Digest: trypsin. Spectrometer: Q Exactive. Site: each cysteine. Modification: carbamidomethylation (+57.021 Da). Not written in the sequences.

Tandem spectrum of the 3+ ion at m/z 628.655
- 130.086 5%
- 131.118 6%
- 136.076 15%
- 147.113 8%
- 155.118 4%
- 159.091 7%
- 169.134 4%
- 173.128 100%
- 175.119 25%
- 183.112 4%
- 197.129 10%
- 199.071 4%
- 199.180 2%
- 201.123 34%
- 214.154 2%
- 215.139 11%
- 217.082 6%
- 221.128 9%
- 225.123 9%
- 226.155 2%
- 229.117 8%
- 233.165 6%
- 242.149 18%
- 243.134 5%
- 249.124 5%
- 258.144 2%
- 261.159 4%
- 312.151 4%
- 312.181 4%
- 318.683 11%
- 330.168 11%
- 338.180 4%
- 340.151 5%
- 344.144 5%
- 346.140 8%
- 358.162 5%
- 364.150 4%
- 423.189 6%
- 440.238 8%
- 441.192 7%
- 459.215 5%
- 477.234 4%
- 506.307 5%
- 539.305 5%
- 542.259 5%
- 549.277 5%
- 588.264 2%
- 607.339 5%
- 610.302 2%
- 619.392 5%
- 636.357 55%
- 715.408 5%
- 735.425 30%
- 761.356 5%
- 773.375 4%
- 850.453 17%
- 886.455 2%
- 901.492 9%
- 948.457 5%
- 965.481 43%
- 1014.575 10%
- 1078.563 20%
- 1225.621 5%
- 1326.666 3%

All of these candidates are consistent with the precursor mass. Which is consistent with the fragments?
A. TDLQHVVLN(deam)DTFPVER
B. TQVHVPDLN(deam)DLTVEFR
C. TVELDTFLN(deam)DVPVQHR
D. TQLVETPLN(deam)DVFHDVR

C, i.e. TVELDTFLN(deam)DVPVQHR. Matched b and y ions by option: 3 for A, 2 for B, 13 for C and 1 for D.

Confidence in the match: 99%
Peak labels:
mz,ion
175.119,y1
312.181,y2
440.238,y3
539.305,y4
636.357,y5
318.683,y5²⁺
735.425,y6
850.453,y7
965.481,y8
1078.563,y9
1225.621,y10
201.123,b2
330.168,b3
948.457,y8-NH3
183.112,b2-H2O
173.128,a2
169.134,int. VP-CO
197.129,int. VP
199.071,int. DT-H2O
215.139,int. EL-CO
217.082,int. DT
221.128,int. TF-CO
225.123,int. EL-H2O
229.117,int. VE
233.165,int. FL-CO
243.134,int. EL
249.124,int. TF
261.159,int. FL
340.151,int. ELD-H2O
344.144,int. LN(deam)D
346.140,int. DTF-H2O
358.162,int. ELD
364.150,int. DTF
477.234,int. LDTF